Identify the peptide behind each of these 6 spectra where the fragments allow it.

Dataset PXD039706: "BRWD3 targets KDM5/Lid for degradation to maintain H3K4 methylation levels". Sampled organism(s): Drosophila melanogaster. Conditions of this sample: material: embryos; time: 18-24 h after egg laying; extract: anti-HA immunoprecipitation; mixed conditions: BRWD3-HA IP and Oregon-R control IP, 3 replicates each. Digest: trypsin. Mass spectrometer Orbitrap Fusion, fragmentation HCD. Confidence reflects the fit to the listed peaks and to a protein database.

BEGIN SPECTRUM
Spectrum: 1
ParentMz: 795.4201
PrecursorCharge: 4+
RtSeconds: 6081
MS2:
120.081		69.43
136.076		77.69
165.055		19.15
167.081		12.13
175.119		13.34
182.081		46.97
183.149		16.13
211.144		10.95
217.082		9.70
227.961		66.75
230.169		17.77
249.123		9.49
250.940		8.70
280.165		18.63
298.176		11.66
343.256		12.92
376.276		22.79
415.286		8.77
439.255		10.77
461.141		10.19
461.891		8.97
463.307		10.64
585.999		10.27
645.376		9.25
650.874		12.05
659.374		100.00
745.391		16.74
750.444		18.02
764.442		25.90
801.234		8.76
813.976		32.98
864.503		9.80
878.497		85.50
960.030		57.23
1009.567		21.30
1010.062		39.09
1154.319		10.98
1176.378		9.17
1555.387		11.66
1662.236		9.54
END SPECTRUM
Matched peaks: [(182.08, "y(1) +Y"), (343.26, "b(1) +(+229.16)-I"), (745.39, "b(5)"), (659.37, "b(9)^2+"), (764.44, "b(11)^2+ +PI"), (813.98, "b(12)^2+ +V"), (878.50, "b(13)^2+ +E"), (960.03, "b(14)^2+ +Y"), (1009.57, "b(15)^2+ +V"), (183.15, "int PI-CO"), (211.14, "int PI"), (217.08, "int SE"), (249.12, "int FT"), (280.17, "int PSL-H2O"), (298.18, "int PSL"), (415.29, "int GK(+229.16)"), (439.26, "int PIVE"), (120.08, "immonium F"), (136.08, "immonium Y"), (230.17, "tag ion"), (1010.06, "b(15)^2+ M+1")]
Sequences that fit: {"(+229.16)-ISAEDSAGK(+229.16)PIVEYVFFTSEPSLAY": "90%"}
Mods: a TMT 6/10/11-plex tag on the N-terminus and a TMT 6/10/11-plex tag on K9 | Elemental formula: C142[13C]8H226N28[15N]2O45 | Monoisotopic mass: 3177.6527 Da

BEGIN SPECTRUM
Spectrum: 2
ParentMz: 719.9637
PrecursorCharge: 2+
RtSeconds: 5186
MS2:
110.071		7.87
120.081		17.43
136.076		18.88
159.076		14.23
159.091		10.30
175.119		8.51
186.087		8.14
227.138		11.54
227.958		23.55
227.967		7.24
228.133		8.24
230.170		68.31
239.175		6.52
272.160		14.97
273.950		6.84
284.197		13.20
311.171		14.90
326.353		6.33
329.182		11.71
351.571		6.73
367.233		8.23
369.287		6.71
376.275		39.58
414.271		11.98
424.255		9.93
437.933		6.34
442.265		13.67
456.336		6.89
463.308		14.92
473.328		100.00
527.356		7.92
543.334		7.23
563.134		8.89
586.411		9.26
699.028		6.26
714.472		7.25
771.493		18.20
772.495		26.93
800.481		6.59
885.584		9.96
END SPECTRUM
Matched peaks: [(376.28, "y(1) +K(+229.16)"), (473.33, "y(2) +P"), (586.41, "y(3) +L"), (714.47, "y(5) +GA"), (771.49, "y(6) +G"), (159.08, "b(2) +SA"), (272.16, "b(3) +L"), (442.27, "b(5) +LG"), (367.23, "b(4)-H2O"), (424.26, "b(5)-H2O"), (414.27, "a(5)"), (186.09, "int GGA"), (228.13, "int LGG"), (284.20, "int LLG"), (230.17, "tag ion")]
Sequences that fit: {"SALLGLLGGALPK(+229.16)": "98%"}
Mods: a TMT 6/10/11-plex tag on K13 | Elemental formula: C64[13C]4H120N15[15N]O17 | Monoisotopic mass: 1437.9122 Da | Species: Drosophila melanogaster

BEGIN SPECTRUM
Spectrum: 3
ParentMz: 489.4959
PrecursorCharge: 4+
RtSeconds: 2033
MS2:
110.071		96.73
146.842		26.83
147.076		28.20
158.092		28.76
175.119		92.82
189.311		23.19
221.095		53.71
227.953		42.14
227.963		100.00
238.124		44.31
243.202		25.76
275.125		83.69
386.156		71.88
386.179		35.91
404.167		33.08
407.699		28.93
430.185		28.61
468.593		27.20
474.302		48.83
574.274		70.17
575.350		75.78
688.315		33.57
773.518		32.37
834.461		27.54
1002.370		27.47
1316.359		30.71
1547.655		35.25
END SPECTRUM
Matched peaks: [(175.12, "y(1) +R"), (474.30, "y(4) +SVL"), (575.35, "y(5) +T"), (834.46, "y(8) +GTT"), (275.13, "b(2) +HH"), (404.17, "b(3) +E"), (574.27, "b(5) +VA"), (688.32, "b(6) +N"), (158.09, "y(1)-NH3"), (386.16, "b(3)-H2O"), (386.18, "b(7)-H2O^2+"), (110.07, "immonium H")]
Sequences that fit: {"HHEVANTASSSGTTTSVLR": "90%"}
Mods: none | Elemental formula: C79H131N27O31 | Monoisotopic mass: 1953.9504 Da | Species: Drosophila melanogaster

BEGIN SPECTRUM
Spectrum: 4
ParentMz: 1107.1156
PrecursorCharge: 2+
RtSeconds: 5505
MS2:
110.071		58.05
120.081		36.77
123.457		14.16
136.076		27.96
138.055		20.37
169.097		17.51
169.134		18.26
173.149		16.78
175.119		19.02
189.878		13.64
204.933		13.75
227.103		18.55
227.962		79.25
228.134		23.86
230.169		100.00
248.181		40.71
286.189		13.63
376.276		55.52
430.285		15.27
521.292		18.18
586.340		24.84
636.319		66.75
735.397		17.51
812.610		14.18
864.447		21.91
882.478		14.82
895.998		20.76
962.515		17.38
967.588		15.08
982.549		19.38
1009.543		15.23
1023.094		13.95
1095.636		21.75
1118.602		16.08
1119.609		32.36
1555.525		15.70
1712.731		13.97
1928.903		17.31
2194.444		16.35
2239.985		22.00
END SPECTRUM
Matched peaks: [(376.28, "y(1) +K(+229.16)"), (882.48, "y(5)"), (521.29, "b(3) +(+229.16)-GFS"), (636.32, "b(4) +D"), (962.52, "b(7) +VQV"), (1118.60, "b(9) +GV"), (120.08, "immonium F"), (230.17, "tag ion"), (1119.61, "b(9) M+1")]
Sequences that fit: {"(+229.16)-GFSDVQVGVIVFEETK(+229.16) picked at isotope +1": "85%"}
Mods: a TMT 6/10/11-plex tag on the N-terminus and a TMT 6/10/11-plex tag on K16 | Elemental formula: C96[13C]8H164N20[15N]2O30 | Monoisotopic mass: 2211.2193 Da

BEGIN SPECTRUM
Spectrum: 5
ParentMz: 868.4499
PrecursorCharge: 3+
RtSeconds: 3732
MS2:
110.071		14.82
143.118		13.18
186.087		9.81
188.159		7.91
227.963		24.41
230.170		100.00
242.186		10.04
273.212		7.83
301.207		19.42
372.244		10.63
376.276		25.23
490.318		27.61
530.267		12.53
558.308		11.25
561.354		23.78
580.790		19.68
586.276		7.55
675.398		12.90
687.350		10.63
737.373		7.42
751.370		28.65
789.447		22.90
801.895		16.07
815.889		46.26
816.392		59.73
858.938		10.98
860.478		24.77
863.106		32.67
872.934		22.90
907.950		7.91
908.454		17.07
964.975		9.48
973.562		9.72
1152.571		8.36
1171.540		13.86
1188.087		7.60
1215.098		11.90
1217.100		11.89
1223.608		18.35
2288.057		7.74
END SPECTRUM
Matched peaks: [(376.28, "y(1) +K(+229.16)"), (490.32, "y(2) +N"), (561.35, "y(3) +A"), (675.40, "y(4) +N"), (789.45, "y(5) +N"), (860.48, "y(6) +A"), (973.56, "y(7) +I"), (301.21, "b(1) +(+229.16)-A"), (372.24, "b(2) +A"), (558.31, "b(3) +E(+57.02)"), (530.27, "b(7)^2+"), (751.37, "b(11)^2+"), (815.89, "b(12)^2+ +E"), (907.95, "b(14)^2+ +IA"), (964.98, "b(15)^2+ +N"), (1171.54, "b(8)-NH3"), (586.28, "b(8)-NH3^2+"), (273.21, "a(1)"), (186.09, "int AN"), (230.17, "tag ion"), (816.39, "b(12)^2+ M+1"), (908.45, "b(14)^2+ M+1")]
Sequences that fit: {"(+229.16)-AAE(+57.02)TERDELAEEIANNANK(+229.16)": "70%"}

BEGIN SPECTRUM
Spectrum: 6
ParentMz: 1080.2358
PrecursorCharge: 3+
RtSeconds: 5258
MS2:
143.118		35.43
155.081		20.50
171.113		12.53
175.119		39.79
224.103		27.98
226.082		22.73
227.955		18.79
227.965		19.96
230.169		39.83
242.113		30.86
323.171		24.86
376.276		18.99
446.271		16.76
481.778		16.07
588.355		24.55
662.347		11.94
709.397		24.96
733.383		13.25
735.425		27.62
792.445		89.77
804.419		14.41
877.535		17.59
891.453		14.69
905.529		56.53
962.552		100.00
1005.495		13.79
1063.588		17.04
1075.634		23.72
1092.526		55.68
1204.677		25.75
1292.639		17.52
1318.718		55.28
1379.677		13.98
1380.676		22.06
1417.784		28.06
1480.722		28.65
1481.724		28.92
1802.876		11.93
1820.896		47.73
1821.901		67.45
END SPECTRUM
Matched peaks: [(175.12, "y(1) +R"), (446.27, "y(4) +SLA"), (662.35, "y(6) +SE"), (733.38, "y(7) +A"), (804.42, "y(8) +A"), (891.45, "y(9) +S"), (1005.50, "y(10) +N"), (1092.53, "y(11) +S"), (1292.64, "y(13) +SI"), (1379.68, "y(14) +S"), (1480.72, "y(15) +T"), (1820.90, "y(19)"), (588.36, "b(4)"), (735.43, "b(5) +F"), (792.45, "b(6) +G"), (905.53, "b(7) +I"), (962.55, "b(8) +G"), (1075.63, "b(9) +I"), (1204.68, "b(10) +E"), (1318.72, "b(11) +N"), (1417.78, "b(12) +V"), (1802.88, "y(19)-H2O"), (877.54, "a(7)"), (143.12, "int GI-CO"), (155.08, "int PG"), (171.11, "int GI"), (224.10, "int PGS-H2O"), (242.11, "int PGS"), (230.17, "tag ion"), (1380.68, "y(14) M+1"), (1481.72, "y(15) M+1"), (1821.90, "y(19) M+1")]
Sequences that fit: {"(+229.16)-LGSTFGIGIENVPGSVTSSISNSAASESLAR picked at isotope +1": "99%"}
Mods: a TMT 6/10/11-plex tag on the N-terminus | Elemental formula: C135[13C]4H230N37[15N]O50 | Monoisotopic mass: 3236.6728 Da | Species: Drosophila melanogaster